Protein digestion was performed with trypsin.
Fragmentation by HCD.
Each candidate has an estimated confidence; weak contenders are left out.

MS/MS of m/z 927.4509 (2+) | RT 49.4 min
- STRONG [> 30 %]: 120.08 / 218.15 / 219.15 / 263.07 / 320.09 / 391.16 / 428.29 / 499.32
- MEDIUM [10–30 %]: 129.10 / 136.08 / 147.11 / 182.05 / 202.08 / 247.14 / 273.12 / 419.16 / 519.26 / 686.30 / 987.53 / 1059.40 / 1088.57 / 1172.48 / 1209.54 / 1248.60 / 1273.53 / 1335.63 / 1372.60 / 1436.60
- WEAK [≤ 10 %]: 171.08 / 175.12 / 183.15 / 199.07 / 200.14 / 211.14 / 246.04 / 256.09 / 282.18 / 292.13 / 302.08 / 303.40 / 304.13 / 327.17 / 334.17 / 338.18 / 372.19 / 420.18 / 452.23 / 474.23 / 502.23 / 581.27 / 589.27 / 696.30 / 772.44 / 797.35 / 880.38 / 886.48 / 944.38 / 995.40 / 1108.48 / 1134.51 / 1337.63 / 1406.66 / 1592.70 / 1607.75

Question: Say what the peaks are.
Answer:
147.11,y1 +K
218.15,y2 +A
428.29,y4 +PI
499.32,y5 +A
772.44,y7 +C[+57.0215]L
886.48,y8 +N
987.53,y9 +T
1088.57,y10 +T
1248.60,y11 +C[+57.0215]
1335.63,y12 +S
1406.66,y13 +A
1607.75,y15 +SN
247.14,b2 +FV
334.17,b3 +S
519.26,b5 +NA
129.10,y1-H2O
200.14,y2-H2O
502.23,b5-NH3
219.15,a2
183.15,internal-PI-CO
202.08,internal-SN
211.14,internal-PI
273.12,internal-SNA
282.18,internal-LAP
372.19,internal-VSNA
120.08,Imm-F

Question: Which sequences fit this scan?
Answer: FVSNASC[+57.0215]TTNC[+57.0215]LAPIAK - 0.99